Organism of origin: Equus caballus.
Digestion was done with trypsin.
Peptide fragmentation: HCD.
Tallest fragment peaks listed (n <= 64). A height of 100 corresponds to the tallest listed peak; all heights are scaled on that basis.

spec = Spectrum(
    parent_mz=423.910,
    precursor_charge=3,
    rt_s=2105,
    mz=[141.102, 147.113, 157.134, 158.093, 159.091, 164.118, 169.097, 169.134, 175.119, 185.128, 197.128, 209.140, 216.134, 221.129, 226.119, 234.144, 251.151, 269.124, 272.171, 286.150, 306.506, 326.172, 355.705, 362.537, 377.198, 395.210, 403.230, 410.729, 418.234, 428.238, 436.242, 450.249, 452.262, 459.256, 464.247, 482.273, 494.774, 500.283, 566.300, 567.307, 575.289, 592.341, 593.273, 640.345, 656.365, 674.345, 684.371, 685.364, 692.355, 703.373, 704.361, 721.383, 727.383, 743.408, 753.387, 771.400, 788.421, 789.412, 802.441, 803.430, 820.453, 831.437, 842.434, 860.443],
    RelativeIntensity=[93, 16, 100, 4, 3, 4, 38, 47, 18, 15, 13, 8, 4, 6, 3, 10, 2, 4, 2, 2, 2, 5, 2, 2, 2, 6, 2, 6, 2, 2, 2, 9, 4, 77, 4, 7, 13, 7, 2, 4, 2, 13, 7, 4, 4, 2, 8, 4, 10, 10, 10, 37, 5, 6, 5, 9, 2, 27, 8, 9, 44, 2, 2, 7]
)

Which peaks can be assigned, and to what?
147.113,y1 +K
234.144,y2 +S
436.242,y4 +TT
592.341,y5 +R
721.383,y6 +E
820.453,y7 +V
410.729,y7^2
459.256,y8^2 +P
494.774,y9^2 +A
362.537,y10^3 +P
185.128,b2 +AL
216.134,y2-H2O
703.373,y6-H2O
704.361,y6-NH3
802.441,y7-H2O
803.430,y7-NH3
450.249,y8-H2O^2
157.134,a2
418.234,precursor-NH3^3
141.102,internal-PA-CO
169.097,internal-PA
169.134,internal-PV-CO
197.128,internal-PV
286.150,internal-ER
326.172,internal-PVE
482.273,internal-PVER
684.371,internal-PVERTT

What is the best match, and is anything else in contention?
ALPAPVERTTSK
Chance of being right: 99%